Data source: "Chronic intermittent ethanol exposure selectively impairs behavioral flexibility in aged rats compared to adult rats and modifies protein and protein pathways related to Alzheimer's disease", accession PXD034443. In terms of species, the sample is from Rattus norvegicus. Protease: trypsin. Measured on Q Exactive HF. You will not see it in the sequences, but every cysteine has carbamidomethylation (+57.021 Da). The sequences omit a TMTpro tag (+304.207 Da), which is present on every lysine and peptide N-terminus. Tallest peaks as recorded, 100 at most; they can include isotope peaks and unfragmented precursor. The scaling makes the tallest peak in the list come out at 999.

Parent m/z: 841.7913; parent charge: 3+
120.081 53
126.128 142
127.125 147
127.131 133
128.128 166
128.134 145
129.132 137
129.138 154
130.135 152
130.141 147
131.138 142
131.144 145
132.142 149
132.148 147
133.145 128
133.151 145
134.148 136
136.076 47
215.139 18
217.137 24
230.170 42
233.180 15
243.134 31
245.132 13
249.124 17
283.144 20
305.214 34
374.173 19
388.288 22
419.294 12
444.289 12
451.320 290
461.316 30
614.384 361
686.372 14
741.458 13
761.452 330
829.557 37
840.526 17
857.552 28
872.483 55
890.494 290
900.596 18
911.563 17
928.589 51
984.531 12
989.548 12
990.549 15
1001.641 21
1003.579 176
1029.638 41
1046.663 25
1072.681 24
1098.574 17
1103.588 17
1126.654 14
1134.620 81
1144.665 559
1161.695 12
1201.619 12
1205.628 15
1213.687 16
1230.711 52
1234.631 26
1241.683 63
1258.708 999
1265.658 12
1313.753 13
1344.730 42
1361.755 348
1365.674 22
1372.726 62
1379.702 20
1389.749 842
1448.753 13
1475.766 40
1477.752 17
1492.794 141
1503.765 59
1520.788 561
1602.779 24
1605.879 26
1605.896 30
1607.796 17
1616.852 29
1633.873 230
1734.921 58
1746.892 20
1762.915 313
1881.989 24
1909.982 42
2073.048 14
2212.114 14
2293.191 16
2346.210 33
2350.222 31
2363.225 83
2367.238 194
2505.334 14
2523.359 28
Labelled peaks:
451.320: y1
614.384: y2
761.452: y3
890.494: y4
1003.579: y5
1134.620: y6
1265.658: y7
1379.702: y8
461.316: b1
857.552: b5
928.589: b6
1029.638: b7
1144.665: b8
1258.708: b9
1389.749: b10
1520.788: b11
1633.873: b12
1762.915: b13
1909.982: b14
2073.048: b15
872.483: y4-H2O
741.458: b4-NH3
911.563: b6-NH3
1126.654: b8-H2O
1241.683: b9-NH3
1372.726: b10-NH3
686.372: b10-H2O++
1503.765: b11-NH3
1616.852: b12-NH3
829.557: a5
900.596: a6
1001.641: a7
1230.711: a9
1361.755: a10
1492.794: a11
1605.879: a12
1734.921: a13
1881.989: a14
2523.359: p
215.139: internal-LE-CO
217.137: internal-ML-CO
243.134: internal-LE
245.132: internal-ML
374.173: internal-MLE
120.081: imm F
136.076: imm Y
305.214: intact tag
126.128: tag reporter
127.125: tag reporter
127.131: tag reporter
128.128: tag reporter
128.134: tag reporter
129.132: tag reporter
129.138: tag reporter
130.135: tag reporter
130.141: tag reporter
131.138: tag reporter
131.144: tag reporter
132.142: tag reporter
132.148: tag reporter
133.145: tag reporter
133.151: tag reporter
134.148: tag reporter
Likeliest peptide: RPLSVATDNMMLEFYK - secure
Modifications: only the fixed ones
Elemental formula: C101[13C]14H185N23[15N]4O31S2
Matched intensity: 90%
Backbone bonds with an ion: 12 of 15
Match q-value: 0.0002
Organism: Rattus norvegicus
Observed mass: 2522.352 Da
Order taken from the database: P2-V5